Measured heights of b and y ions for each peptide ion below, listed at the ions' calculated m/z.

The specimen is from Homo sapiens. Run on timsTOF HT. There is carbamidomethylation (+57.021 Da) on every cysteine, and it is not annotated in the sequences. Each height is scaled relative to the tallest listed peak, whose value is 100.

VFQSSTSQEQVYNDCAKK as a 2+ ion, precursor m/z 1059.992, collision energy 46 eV
[462.235,100] = b4, [506.276,37] = y4, [898.409,54] = y7, [997.477,55] = y8, [1221.575,29] = b11

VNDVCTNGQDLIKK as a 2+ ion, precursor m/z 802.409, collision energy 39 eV
[329.146,81] = b3, [803.335,39] = b7, [915.526,100] = y8, [1016.573,56] = y9, [1176.604,48] = y10

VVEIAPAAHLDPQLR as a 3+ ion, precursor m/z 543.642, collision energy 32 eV
[257.161,10] = y4^2, [288.203,5] = y2, [328.187,15] = b3, [416.262,7] = y3, [439.746,32] = y7^2, [441.271,6] = b4, [475.264,35] = y8^2, [510.783,27] = y9^2
[513.314,100] = y4, [559.309,35] = y10^2, [594.828,35] = y11^2, [607.332,4] = b12^2, [628.341,27] = y5, [651.370,18] = y12^2, [715.891,22] = y13^2, [741.425,28] = y6
[765.425,10] = y14^2, [878.484,32] = y7, [949.521,39] = y8, [1020.559,17] = y9, [1117.611,18] = y10, [1188.648,8] = y11

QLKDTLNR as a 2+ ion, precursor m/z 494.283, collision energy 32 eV
[289.162,25] = y2, [402.246,40] = y3, [485.272,100] = b4, [503.294,26] = y4, [618.321,25] = y5, [746.416,31] = y6, [859.500,35] = y7

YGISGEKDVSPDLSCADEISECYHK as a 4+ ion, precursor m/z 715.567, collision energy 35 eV
[221.092,29] = b2, [284.172,24] = y2, [447.235,32] = y3, [518.751,91] = b10^2, [567.277,100] = b11^2, [590.751,49] = y9^2, [607.266,33] = y4, [626.269,69] = y10^2
[706.284,68] = y11^2, [724.849,54] = b14^2, [736.308,83] = y5, [823.340,79] = y6, [850.394,93] = b8, [912.382,70] = y15^2, [936.424,77] = y7, [949.463,67] = b9
[1036.495,38] = b10

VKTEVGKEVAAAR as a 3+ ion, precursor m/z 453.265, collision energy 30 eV
[317.193,64] = y3, [388.230,28] = y4, [401.233,33] = y8^2, [450.767,56] = y9^2, [487.299,100] = y5, [515.288,43] = y10^2, [557.329,21] = b5, [565.812,20] = y11^2
[616.341,78] = y6, [629.859,44] = y12^2, [744.436,23] = y7, [801.458,22] = y8, [900.526,25] = y9, [1029.569,29] = y10

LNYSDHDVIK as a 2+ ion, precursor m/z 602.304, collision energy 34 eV
[228.134,58] = b2, [359.265,22] = y3, [391.198,23] = b3, [474.292,100] = y4, [593.257,42] = b5, [611.351,51] = y5, [726.378,92] = y6, [730.315,33] = b6
[813.410,44] = y7, [845.342,44] = b7, [944.411,34] = b8, [976.473,22] = y8, [1057.495,21] = b9, [1090.516,39] = y9